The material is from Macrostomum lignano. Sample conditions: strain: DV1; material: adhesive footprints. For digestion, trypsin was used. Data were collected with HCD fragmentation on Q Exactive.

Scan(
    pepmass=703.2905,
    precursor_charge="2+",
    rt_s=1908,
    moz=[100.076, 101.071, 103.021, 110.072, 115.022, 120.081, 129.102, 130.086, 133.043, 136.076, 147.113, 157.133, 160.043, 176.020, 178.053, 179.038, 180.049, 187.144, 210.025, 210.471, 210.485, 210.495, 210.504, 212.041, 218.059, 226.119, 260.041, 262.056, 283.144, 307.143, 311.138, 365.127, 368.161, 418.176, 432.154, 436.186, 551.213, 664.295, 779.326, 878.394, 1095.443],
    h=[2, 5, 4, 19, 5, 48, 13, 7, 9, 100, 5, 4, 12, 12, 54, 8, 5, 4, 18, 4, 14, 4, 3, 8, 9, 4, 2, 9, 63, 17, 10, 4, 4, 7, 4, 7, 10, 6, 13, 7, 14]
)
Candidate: YFGC(+57.02)VDIDEC(+57.02)K
Confidence in the match: 99%
Also possible: none close
Molecular formula: C60H88N14O21S2; Calculated monoisotopic mass: 1404.5690 Da; Matched intensity: 64%; Bonds covered: 9 of 10; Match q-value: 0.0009; Order not shown by the fragments: Y1-F2
Fragment matches:
* 136.076 = Imm-Y
* 283.144 = a2
* 120.081 = Imm-F
* 307.143 = y2
* 1095.443 = y9
* 129.102 = y1-H2O
* 779.326 = y6
* 551.213 = y4
* 311.138 = b2
* 133.043 = Imm-C(cam)
* 218.059 = int GC(+57.02)
* 418.176 = y3-H2O
* 878.394 = y7
* 436.186 = y3
* 130.086 = y1-NH3
* 664.295 = y5
* 147.113 = y1
* 432.154 = int GC(+57.02)VD
* 368.161 = b3
* 365.127 = int FGC(+57.02)